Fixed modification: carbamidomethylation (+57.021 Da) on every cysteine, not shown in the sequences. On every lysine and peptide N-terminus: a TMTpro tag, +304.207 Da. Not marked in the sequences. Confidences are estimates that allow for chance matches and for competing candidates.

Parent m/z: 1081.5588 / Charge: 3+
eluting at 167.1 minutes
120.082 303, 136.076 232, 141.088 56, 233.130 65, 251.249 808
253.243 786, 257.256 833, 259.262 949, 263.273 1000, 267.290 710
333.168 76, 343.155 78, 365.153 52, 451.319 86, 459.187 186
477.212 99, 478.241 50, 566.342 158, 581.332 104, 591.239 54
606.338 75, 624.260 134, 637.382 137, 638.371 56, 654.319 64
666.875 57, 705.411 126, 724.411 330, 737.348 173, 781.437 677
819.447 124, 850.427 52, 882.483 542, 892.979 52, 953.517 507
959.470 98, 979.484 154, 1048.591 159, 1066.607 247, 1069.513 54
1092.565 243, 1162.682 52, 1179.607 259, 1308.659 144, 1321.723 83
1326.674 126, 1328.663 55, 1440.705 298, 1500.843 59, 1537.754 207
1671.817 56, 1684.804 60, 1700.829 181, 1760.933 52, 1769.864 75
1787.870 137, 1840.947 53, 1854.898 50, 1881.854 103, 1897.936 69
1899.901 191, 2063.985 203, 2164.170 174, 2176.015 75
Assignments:
imm F: 120.08
imm Y: 136.08
y1+: 451.32
y2+: 566.34
y9-H2O++: 581.33
b3+: 606.34
y3+: 637.38
b4+: 705.41
y4+: 724.41
internal PYSEFI: 737.35
y5+: 781.44
b5+: 819.45
y6+: 882.48
y14-H2O++: 892.98
y7+: 953.52
b6+: 979.48
y8-H2O+: 1048.59
y8+: 1066.61
b7+: 1092.57
y9-NH3+: 1162.68
b8+: 1179.61
b9-H2O+: 1308.66
b9+: 1326.67
b10+: 1440.71
b11+: 1537.75
b12+: 1700.83
b13-H2O+: 1769.86
b13+: 1787.87
b14-NH3+: 1899.90
b15+: 2063.99
Sequences that fit: {"TAEVNCLSFNPYSEFILATGSADK": 0.99}
Theoretical neutral mass: 3241.6462 Da
Precursor mass error: +2.6 ppm
Share of listed intensity explained: 47%
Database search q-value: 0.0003
Specificity: one end was not made by the enzyme

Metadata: The sample derives from Cricetulus griseus. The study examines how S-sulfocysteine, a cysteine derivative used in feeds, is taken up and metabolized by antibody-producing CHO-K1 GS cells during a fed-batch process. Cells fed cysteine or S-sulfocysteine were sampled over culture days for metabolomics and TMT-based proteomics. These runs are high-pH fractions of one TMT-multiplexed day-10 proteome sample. Cleavage enzyme: trypsin. Instrument = timsTOF Pro.